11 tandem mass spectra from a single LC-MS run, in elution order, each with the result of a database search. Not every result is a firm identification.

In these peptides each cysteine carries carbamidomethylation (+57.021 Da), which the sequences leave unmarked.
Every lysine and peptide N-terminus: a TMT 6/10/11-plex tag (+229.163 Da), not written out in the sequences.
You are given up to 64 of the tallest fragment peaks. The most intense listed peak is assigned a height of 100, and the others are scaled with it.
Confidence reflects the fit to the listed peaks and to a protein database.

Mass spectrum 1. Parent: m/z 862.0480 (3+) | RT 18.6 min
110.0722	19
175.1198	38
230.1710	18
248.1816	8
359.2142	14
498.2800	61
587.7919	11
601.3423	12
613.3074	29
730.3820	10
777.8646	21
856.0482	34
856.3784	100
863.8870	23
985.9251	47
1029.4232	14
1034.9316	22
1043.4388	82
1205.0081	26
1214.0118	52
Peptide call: ELEECQRNHEGDEDDSHVR isolated at M+1, confident
Explained peaks:
110.0722	19	imm(H)
175.1198	38	y(1)
230.1710	18	cleaved tag
248.1816	8	unassigned
359.2142	14	b(1)
498.2800	61	y(4)
587.7919	11	b(7)^2
601.3423	12	b(3)
613.3074	29	y(5)
730.3820	10	b(4)
777.8646	21	b(10)^2
856.0482	34	parent-NH3^3
856.3784	100	parent-NH3^3 M+1
863.8870	23	b(12)^2
985.9251	47	b(14)^2
1029.4232	14	y(9)
1034.9316	22	b(15)-NH3^2
1043.4388	82	b(15)^2
1205.0081	26	b(18)^2
1214.0118	52	unassigned

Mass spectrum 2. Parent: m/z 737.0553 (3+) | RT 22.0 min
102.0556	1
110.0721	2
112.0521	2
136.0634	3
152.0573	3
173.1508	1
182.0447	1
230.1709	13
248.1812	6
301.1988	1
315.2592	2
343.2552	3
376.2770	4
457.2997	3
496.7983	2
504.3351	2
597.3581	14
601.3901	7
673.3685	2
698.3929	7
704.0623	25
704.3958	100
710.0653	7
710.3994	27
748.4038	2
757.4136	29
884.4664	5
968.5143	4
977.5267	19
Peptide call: LNAS(ph)PAAREEATSPGAK isolated at M+1, confident
Explained peaks:
102.0556	1	imm(E)
110.0721	2	unassigned
112.0521	2	unassigned
136.0634	3	unassigned
152.0573	3	unassigned
173.1508	1	unassigned
182.0447	1	unassigned
230.1709	13	cleaved tag
248.1812	6	unassigned
301.1988	1	y(4)^2
315.2592	2	a(1)
343.2552	3	b(1)
376.2770	4	y(1)
457.2997	3	b(2)
496.7983	2	b(8)-H3PO4^2
504.3351	2	y(3)
597.3581	14	b(4)-H3PO4
601.3901	7	y(4)
673.3685	2	y(11)^2
698.3929	7	unassigned
704.0623	25	parent-H3PO4^3
704.3958	100	parent-H3PO4^3 M+1
710.0653	7	unassigned
710.3994	27	unassigned
748.4038	2	y(13)-H2O^2
757.4136	29	y(13)^2
884.4664	5	y(16)-H3PO4^2
968.5143	4	unassigned
977.5267	19	unassigned

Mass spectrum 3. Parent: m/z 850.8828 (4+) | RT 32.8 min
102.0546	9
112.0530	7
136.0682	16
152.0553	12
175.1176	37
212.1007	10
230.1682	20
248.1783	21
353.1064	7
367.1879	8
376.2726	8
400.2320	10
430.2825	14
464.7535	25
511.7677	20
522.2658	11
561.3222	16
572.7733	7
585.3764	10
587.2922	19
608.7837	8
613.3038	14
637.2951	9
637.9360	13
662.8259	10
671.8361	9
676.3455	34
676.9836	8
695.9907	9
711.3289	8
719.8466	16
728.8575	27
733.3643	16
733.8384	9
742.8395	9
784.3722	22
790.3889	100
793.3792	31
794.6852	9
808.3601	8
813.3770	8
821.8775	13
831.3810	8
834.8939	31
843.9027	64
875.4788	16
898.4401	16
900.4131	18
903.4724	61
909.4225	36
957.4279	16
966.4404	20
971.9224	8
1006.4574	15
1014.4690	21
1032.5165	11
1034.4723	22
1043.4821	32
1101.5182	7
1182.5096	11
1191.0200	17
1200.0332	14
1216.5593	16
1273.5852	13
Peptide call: TVMDGGLES(ph)DGPNMTENGLEDESRPQRR isolated at M+1, confident
Explained peaks:
102.0546	9	imm(E)
112.0530	7	unassigned
136.0682	16	unassigned
152.0553	12	unassigned
175.1176	37	y(1)
212.1007	10	int. PN
230.1682	20	cleaved tag
248.1783	21	unassigned
353.1064	7	unassigned
367.1879	8	unassigned
376.2726	8	unassigned
400.2320	10	y(6)^2
430.2825	14	b(2)
464.7535	25	y(7)^2
511.7677	20	unassigned
522.2658	11	y(8)^2
561.3222	16	b(3)
572.7733	7	unassigned
585.3764	10	unassigned
587.2922	19	unassigned
608.7837	8	unassigned
613.3038	14	unassigned
637.2951	9	unassigned
637.9360	13	unassigned
662.8259	10	y(11)-H2O^2
671.8361	9	y(11)^2
676.3455	34	b(4)
676.9836	8	y(17)^3
695.9907	9	y(18)^3
711.3289	8	unassigned
719.8466	16	y(12)-H2O^2
728.8575	27	y(12)^2
733.3643	16	b(5)
733.8384	9	unassigned
742.8395	9	unassigned
784.3722	22	y(13)-H2O^2
790.3889	100	b(6)
793.3792	31	y(13)^2
794.6852	9	unassigned
808.3601	8	unassigned
813.3770	8	unassigned
821.8775	13	unassigned
831.3810	8	unassigned
834.8939	31	y(14)-H2O^2
843.9027	64	y(14)^2
875.4788	16	a(7)
898.4401	16	unassigned
900.4131	18	y(15)-H2O^2
903.4724	61	b(7)
909.4225	36	y(15)^2
957.4279	16	y(16)-H2O^2
966.4404	20	y(16)^2
971.9224	8	unassigned
1006.4574	15	y(17)-NH3^2
1014.4690	21	unassigned
1032.5165	11	b(8)
1034.4723	22	y(18)-H2O^2
1043.4821	32	y(18)^2
1101.5182	7	unassigned
1182.5096	11	unassigned
1191.0200	17	unassigned
1200.0332	14	y(21)-H3PO4^2
1216.5593	16	b(10)-H3PO4
1273.5852	13	b(11)-H3PO4

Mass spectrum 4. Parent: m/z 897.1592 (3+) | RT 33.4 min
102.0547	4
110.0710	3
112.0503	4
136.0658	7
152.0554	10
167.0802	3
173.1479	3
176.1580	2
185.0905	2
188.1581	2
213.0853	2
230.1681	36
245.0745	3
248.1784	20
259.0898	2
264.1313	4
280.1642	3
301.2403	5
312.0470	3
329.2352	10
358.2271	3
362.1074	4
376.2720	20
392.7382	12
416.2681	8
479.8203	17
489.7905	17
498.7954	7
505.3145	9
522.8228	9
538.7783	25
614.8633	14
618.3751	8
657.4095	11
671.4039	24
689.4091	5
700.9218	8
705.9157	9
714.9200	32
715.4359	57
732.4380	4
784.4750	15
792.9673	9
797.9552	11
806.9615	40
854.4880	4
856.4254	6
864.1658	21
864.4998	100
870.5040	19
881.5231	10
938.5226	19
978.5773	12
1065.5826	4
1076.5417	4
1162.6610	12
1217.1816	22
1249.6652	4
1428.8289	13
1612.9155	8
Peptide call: VSPSKSPSLSPSPPS(ph)PLEK isolated at M+1, confident
Explained peaks:
102.0547	4	imm(E)
110.0710	3	unassigned
112.0503	4	unassigned
136.0658	7	unassigned
152.0554	10	unassigned
167.0802	3	int. SP-H2O
173.1479	3	unassigned
176.1580	2	unassigned
185.0905	2	int. SP
188.1581	2	unassigned
213.0853	2	unassigned
230.1681	36	cleaved tag
245.0745	3	unassigned
248.1784	20	unassigned
259.0898	2	unassigned
264.1313	4	unassigned
280.1642	3	unassigned
301.2403	5	a(1)
312.0470	3	unassigned
329.2352	10	b(1)
358.2271	3	y(4)^2
362.1074	4	int. PPS(ph)
376.2720	20	y(1)
392.7382	12	y(5)-H3PO4^2
416.2681	8	b(2)
479.8203	17	unassigned
489.7905	17	y(7)-H3PO4^2
498.7954	7	unassigned
505.3145	9	y(2)
522.8228	9	b(6)^2
538.7783	25	y(7)^2
614.8633	14	b(8)^2
618.3751	8	unassigned
657.4095	11	unassigned
671.4039	24	b(9)^2
689.4091	5	unassigned
700.9218	8	unassigned
705.9157	9	b(10)-H2O^2
714.9200	32	b(10)^2
715.4359	57	unassigned
732.4380	4	unassigned
784.4750	15	y(5)-H3PO4
792.9673	9	unassigned
797.9552	11	b(12)-H2O^2
806.9615	40	b(12)^2
854.4880	4	unassigned
856.4254	6	unassigned
864.1658	21	parent-H3PO4^3
864.4998	100	parent-H3PO4^3 M+1
870.5040	19	unassigned
881.5231	10	y(6)-H3PO4
938.5226	19	b(15)-H3PO4^2
978.5773	12	y(7)-H3PO4
1065.5826	4	unassigned
1076.5417	4	y(7)
1162.6610	12	y(9)-H3PO4
1217.1816	22	unassigned
1249.6652	4	unassigned
1428.8289	13	b(10)
1612.9155	8	b(12)

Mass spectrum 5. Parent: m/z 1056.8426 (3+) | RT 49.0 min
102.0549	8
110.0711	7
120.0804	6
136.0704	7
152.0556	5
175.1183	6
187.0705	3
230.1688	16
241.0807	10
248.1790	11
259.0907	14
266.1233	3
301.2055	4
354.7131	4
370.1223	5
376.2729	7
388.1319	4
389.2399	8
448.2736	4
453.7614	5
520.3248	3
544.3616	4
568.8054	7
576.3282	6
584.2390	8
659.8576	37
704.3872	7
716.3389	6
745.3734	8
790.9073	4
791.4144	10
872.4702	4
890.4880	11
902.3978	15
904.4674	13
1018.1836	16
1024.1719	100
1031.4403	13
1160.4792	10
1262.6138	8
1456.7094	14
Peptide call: AFQQSVEQDNLFDIS(ph)TEEGSTKR isolated at M+1, probable
Explained peaks:
102.0549	8	imm(E)
110.0711	7	unassigned
120.0804	6	imm(F)
136.0704	7	unassigned
152.0556	5	unassigned
175.1183	6	y(1)
187.0705	3	unassigned
230.1688	16	cleaved tag
241.0807	10	unassigned
248.1790	11	unassigned
259.0907	14	unassigned
266.1233	3	unassigned
301.2055	4	b(1)
354.7131	4	unassigned
370.1223	5	unassigned
376.2729	7	unassigned
388.1319	4	unassigned
389.2399	8	y(5)^2
448.2736	4	b(2)
453.7614	5	y(6)^2
520.3248	3	unassigned
544.3616	4	unassigned
568.8054	7	y(8)^2
576.3282	6	b(3)
584.2390	8	unassigned
659.8576	37	y(10)-H3PO4^2
704.3872	7	b(4)
716.3389	6	unassigned
745.3734	8	unassigned
790.9073	4	y(12)-H3PO4^2
791.4144	10	b(5)
872.4702	4	b(6)-H2O
890.4880	11	b(6)
902.3978	15	unassigned
904.4674	13	y(14)-H3PO4^2
1018.1836	16	unassigned
1024.1719	100	unassigned
1031.4403	13	unassigned
1160.4792	10	unassigned
1262.6138	8	b(9)
1456.7094	14	unassigned

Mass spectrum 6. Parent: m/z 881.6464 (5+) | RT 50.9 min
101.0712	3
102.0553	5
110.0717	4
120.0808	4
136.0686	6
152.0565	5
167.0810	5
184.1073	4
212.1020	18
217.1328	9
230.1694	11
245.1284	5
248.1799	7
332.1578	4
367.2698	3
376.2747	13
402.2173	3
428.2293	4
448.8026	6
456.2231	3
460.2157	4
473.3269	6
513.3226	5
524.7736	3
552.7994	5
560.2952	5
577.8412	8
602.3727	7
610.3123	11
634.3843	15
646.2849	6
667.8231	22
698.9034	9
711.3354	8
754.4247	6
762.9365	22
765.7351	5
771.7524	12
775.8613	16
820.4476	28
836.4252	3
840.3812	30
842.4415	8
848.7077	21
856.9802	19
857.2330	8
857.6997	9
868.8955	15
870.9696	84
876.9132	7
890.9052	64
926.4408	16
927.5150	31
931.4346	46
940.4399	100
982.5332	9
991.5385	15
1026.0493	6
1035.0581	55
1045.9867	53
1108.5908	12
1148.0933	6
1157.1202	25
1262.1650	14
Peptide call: GDEDTKDDSEETVPNPFSQLTDQELEEYKK isolated at M+1, confident
Explained peaks:
101.0712	3	imm(Q)
102.0553	5	imm(E)
110.0717	4	unassigned
120.0808	4	imm(F)
136.0686	6	unassigned
152.0565	5	unassigned
167.0810	5	unassigned
184.1073	4	int. PN-CO
212.1020	18	int. PN
217.1328	9	int. PF-CO
230.1694	11	cleaved tag
245.1284	5	int. PF
248.1799	7	unassigned
332.1578	4	int. PFS
367.2698	3	y(2)^2
376.2747	13	y(1)
402.2173	3	b(2)
428.2293	4	unassigned
448.8026	6	y(3)^2
456.2231	3	int. PNPF
460.2157	4	int. PFSQ
473.3269	6	unassigned
513.3226	5	y(4)^2
524.7736	3	unassigned
552.7994	5	b(6)^2
560.2952	5	unassigned
577.8412	8	y(5)^2
602.3727	7	unassigned
610.3123	11	b(7)^2
634.3843	15	y(6)^2
646.2849	6	b(4)
667.8231	22	b(8)^2
698.9034	9	y(7)^2
711.3354	8	b(9)^2
754.4247	6	y(8)-NH3^2
762.9365	22	y(8)^2
765.7351	5	unassigned
771.7524	12	y(15)^3
775.8613	16	b(10)^2
820.4476	28	y(9)^2
836.4252	3	unassigned
840.3812	30	b(11)^2
842.4415	8	unassigned
848.7077	21	unassigned
856.9802	19	unassigned
857.2330	8	unassigned
857.6997	9	unassigned
868.8955	15	unassigned
870.9696	84	y(10)^2
876.9132	7	unassigned
890.9052	64	b(12)^2
926.4408	16	unassigned
927.5150	31	y(11)^2
931.4346	46	b(13)-H2O^2
940.4399	100	b(13)^2
982.5332	9	y(12)-H2O^2
991.5385	15	y(12)^2
1026.0493	6	y(13)-H2O^2
1035.0581	55	y(13)^2
1045.9867	53	b(15)^2
1108.5908	12	y(14)^2
1148.0933	6	unassigned
1157.1202	25	y(15)^2
1262.1650	14	unassigned

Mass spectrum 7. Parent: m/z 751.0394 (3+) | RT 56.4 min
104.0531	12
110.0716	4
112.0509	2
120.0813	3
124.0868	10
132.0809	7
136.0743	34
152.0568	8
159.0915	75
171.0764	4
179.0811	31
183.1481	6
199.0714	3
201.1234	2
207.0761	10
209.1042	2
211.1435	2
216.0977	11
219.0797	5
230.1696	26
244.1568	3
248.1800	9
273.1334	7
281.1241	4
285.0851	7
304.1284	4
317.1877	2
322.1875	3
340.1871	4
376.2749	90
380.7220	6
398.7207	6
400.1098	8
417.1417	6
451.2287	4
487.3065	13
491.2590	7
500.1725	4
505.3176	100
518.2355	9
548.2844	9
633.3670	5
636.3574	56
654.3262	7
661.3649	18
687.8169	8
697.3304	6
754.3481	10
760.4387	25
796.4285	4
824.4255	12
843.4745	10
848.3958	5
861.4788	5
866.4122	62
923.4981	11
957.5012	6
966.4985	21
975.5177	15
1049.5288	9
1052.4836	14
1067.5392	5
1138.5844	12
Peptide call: unknown

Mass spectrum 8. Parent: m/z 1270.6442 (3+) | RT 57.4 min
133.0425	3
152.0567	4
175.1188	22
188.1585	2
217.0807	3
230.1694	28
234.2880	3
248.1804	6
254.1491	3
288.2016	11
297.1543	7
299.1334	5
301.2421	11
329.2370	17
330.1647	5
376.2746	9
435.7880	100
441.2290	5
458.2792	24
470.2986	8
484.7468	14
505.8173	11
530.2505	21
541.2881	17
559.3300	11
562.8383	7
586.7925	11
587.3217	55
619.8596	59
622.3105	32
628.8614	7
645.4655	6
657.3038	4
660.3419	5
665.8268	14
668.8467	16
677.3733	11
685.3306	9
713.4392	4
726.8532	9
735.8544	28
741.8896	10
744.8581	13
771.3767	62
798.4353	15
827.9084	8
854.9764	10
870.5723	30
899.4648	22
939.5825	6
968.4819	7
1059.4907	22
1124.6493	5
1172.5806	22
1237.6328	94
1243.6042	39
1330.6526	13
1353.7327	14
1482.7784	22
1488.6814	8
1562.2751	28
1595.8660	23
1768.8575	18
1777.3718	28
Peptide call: VEEPSQCLASGTAISELIIEDNNAS(ph)PQKLR isolated at M+2, confident
Explained peaks:
133.0425	3	imm(C(cam))
152.0567	4	unassigned
175.1188	22	y(1)
188.1585	2	unassigned
217.0807	3	int. SE
230.1694	28	cleaved tag
234.2880	3	unassigned
248.1804	6	unassigned
254.1491	3	unassigned
288.2016	11	y(2)
297.1543	7	unassigned
299.1334	5	unassigned
301.2421	11	a(1)
329.2370	17	b(1)
330.1647	5	int. ISE
376.2746	9	unassigned
435.7880	100	y(5)^2
441.2290	5	unassigned
458.2792	24	b(2)
470.2986	8	y(6)-H3PO4^2
484.7468	14	unassigned
505.8173	11	y(7)-H3PO4^2
530.2505	21	unassigned
541.2881	17	unassigned
559.3300	11	a(3)
562.8383	7	y(8)-H3PO4^2
586.7925	11	unassigned
587.3217	55	b(3)
619.8596	59	y(9)-H3PO4^2
622.3105	32	unassigned
628.8614	7	unassigned
645.4655	6	y(3)
657.3038	4	int. PSQCLA
660.3419	5	y(9)-NH3^2
665.8268	14	unassigned
668.8467	16	y(9)^2
677.3733	11	y(10)-H3PO4^2
685.3306	9	unassigned
713.4392	4	unassigned
726.8532	9	unassigned
735.8544	28	unassigned
741.8896	10	y(11)-H3PO4^2
744.8581	13	unassigned
771.3767	62	unassigned
798.4353	15	y(12)-H3PO4^2
827.9084	8	unassigned
854.9764	10	y(13)-H3PO4^2
870.5723	30	y(5)
899.4648	22	b(6)
939.5825	6	y(6)-H3PO4
968.4819	7	unassigned
1059.4907	22	b(7)
1124.6493	5	unassigned
1172.5806	22	b(8)
1237.6328	94	unassigned
1243.6042	39	b(9)
1330.6526	13	b(10)
1353.7327	14	y(10)-H3PO4
1482.7784	22	y(11)-H3PO4
1488.6814	8	unassigned
1562.2751	28	unassigned
1595.8660	23	y(12)-H3PO4
1768.8575	18	unassigned
1777.3718	28	unassigned

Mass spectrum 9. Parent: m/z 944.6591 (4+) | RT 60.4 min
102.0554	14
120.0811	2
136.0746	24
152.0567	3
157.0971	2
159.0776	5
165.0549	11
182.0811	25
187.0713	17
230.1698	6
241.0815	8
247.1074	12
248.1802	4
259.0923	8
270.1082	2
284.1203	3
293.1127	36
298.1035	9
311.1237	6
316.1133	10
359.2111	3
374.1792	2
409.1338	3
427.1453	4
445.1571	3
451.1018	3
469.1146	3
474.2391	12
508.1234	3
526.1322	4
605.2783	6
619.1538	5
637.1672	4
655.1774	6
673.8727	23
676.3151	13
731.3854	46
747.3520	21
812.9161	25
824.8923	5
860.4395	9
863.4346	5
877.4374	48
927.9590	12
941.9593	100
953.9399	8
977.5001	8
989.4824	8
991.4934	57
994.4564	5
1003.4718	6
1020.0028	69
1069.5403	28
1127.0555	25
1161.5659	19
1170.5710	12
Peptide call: EDMAALEKDYEEVGVDS(ph)VEGEGEEEGEEY isolated at M+1, confident
Explained peaks:
102.0554	14	imm(E)
120.0811	2	unassigned
136.0746	24	imm(Y)
152.0567	3	unassigned
157.0971	2	int. VG
159.0776	5	int. EG-CO
165.0549	11	unassigned
182.0811	25	y(1)
187.0713	17	int. EG
230.1698	6	cleaved tag
241.0815	8	int. EE-H2O
247.1074	12	unassigned
248.1802	4	unassigned
259.0923	8	int. EE
270.1082	2	unassigned
284.1203	3	unassigned
293.1127	36	y(2)-H2O
298.1035	9	int. EGE-H2O
311.1237	6	y(2)
316.1133	10	int. EGE
359.2111	3	b(1)
374.1792	2	unassigned
409.1338	3	unassigned
427.1453	4	unassigned
445.1571	3	int. EGEE
451.1018	3	unassigned
469.1146	3	unassigned
474.2391	12	b(2)
508.1234	3	unassigned
526.1322	4	unassigned
605.2783	6	b(3)
619.1538	5	unassigned
637.1672	4	unassigned
655.1774	6	unassigned
673.8727	23	b(8)^2
676.3151	13	b(4)
731.3854	46	b(9)^2
747.3520	21	b(5)
812.9161	25	b(10)^2
824.8923	5	unassigned
860.4395	9	b(6)
863.4346	5	unassigned
877.4374	48	b(11)^2
927.9590	12	unassigned
941.9593	100	b(12)^2
953.9399	8	unassigned
977.5001	8	unassigned
989.4824	8	b(7)
991.4934	57	b(13)^2
994.4564	5	unassigned
1003.4718	6	unassigned
1020.0028	69	b(14)^2
1069.5403	28	b(15)^2
1127.0555	25	b(16)^2
1161.5659	19	b(17)-H3PO4^2
1170.5710	12	unassigned

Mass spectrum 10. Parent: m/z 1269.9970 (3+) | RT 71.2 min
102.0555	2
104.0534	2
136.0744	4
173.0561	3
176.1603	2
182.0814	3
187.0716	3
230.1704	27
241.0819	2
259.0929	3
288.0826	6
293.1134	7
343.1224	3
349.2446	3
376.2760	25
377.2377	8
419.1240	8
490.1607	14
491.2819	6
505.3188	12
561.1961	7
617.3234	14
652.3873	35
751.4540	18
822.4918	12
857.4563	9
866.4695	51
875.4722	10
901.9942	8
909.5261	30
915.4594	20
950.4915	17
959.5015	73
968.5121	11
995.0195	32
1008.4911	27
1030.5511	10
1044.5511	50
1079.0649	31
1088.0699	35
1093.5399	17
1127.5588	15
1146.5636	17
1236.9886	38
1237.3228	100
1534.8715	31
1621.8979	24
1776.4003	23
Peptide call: FNGS(ph)TEALDKLDADAVSPTVSQLSAVFEK isolated at M+1, probable; FNGST(ph)EALDKLDADAVSPTVSQLSAVFEK isolated at M+1, unlikely
The peaks do not settle the modification site.
Explained peaks for the leading candidate:
102.0555	2	imm(E)
104.0534	2	unassigned
136.0744	4	unassigned
173.0561	3	unassigned
176.1603	2	unassigned
182.0814	3	unassigned
187.0716	3	int. DA
230.1704	27	cleaved tag
241.0819	2	unassigned
259.0929	3	unassigned
288.0826	6	unassigned
293.1134	7	unassigned
343.1224	3	unassigned
349.2446	3	a(1)
376.2760	25	y(1)
377.2377	8	b(1)
419.1240	8	unassigned
490.1607	14	unassigned
491.2819	6	b(2)
505.3188	12	y(2)
561.1961	7	unassigned
617.3234	14	b(4)-H3PO4
652.3873	35	y(3)
751.4540	18	y(4)
822.4918	12	y(5)
857.4563	9	unassigned
866.4695	51	b(12)-H3PO4^2
875.4722	10	unassigned
901.9942	8	b(13)-H3PO4^2
909.5261	30	y(6)
915.4594	20	b(12)^2
950.4915	17	unassigned
959.5015	73	b(14)-H3PO4^2
968.5121	11	unassigned
995.0195	32	b(15)-H3PO4^2
1008.4911	27	b(14)^2
1030.5511	10	unassigned
1044.5511	50	b(16)-H3PO4^2
1079.0649	31	unassigned
1088.0699	35	b(17)-H3PO4^2
1093.5399	17	b(16)^2
1127.5588	15	unassigned
1146.5636	17	b(9)-H3PO4
1236.9886	38	unassigned
1237.3228	100	unassigned
1534.8715	31	y(12)
1621.8979	24	y(13)
1776.4003	23	unassigned

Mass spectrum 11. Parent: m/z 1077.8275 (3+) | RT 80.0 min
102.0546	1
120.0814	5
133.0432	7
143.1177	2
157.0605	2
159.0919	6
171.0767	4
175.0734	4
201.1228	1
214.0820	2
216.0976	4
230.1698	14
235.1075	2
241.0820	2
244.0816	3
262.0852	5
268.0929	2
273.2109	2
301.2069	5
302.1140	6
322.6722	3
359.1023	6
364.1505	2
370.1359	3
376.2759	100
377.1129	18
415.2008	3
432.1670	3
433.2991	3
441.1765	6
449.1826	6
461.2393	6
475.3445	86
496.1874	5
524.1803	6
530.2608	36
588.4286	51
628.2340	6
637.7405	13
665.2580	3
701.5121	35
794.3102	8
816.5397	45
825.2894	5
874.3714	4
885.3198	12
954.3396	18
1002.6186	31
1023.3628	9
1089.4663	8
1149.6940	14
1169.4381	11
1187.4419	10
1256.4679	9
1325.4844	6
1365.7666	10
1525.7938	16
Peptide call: ACS(ph)PCSSQSSSSGICTDFWDLLVK isolated at M+1, confident
Explained peaks:
102.0546	1	unassigned
120.0814	5	imm(F)
133.0432	7	imm(C(cam))
143.1177	2	unassigned
157.0605	2	int. SS-H2O
159.0919	6	imm(W)
171.0767	4	unassigned
175.0734	4	int. SS
201.1228	1	unassigned
214.0820	2	unassigned
216.0976	4	int. SQ
230.1698	14	cleaved tag
235.1075	2	unassigned
241.0820	2	unassigned
244.0816	3	unassigned
262.0852	5	int. CT
268.0929	2	unassigned
273.2109	2	a(1)
301.2069	5	b(1)
302.1140	6	int. WD
322.6722	3	unassigned
359.1023	6	int. CTD-H2O
364.1505	2	int. TDF
370.1359	3	unassigned
376.2759	100	y(1)
377.1129	18	int. CTD
415.2008	3	int. WDL
432.1670	3	unassigned
433.2991	3	unassigned
441.1765	6	unassigned
449.1826	6	int. DFW
461.2393	6	b(2)
475.3445	86	y(2)
496.1874	5	unassigned
524.1803	6	int. CTDF
530.2608	36	b(3)-H3PO4
588.4286	51	y(3)
628.2340	6	b(3)
637.7405	13	unassigned
665.2580	3	unassigned
701.5121	35	y(4)
794.3102	8	unassigned
816.5397	45	y(5)
825.2894	5	unassigned
874.3714	4	b(6)-H3PO4
885.3198	12	b(5)
954.3396	18	b(6)-H2O
1002.6186	31	y(6)
1023.3628	9	unassigned
1089.4663	8	b(8)-H3PO4
1149.6940	14	y(7)
1169.4381	11	b(8)-H2O
1187.4419	10	b(8)
1256.4679	9	b(9)-H2O
1325.4844	6	unassigned
1365.7666	10	y(9)
1525.7938	16	y(10)

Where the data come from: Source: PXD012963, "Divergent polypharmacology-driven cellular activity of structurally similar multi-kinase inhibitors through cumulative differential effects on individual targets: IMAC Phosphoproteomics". The biological source of the sample is Homo sapiens. The study compares two structurally related multi-kinase inhibitors, foretinib and cabozantinib, in lung cancer cells to explain their different anticancer activity. This dataset holds IMAC phosphoproteomics of H1155 cells treated with either drug or DMSO in duplicate, with all six samples combined in one TMT 6-plex pool and split into fractions. The sample: strain: NCI-H1155; material: cells; health: lung cancer cell line; dose: 1 µM; time: 3 h; extract: IMAC phosphopeptide enrichment; tmt channels: DMSO vehicle, foretinib, cabozantinib (duplicates each). Protease: trypsin. Spectra were acquired on Q Exactive.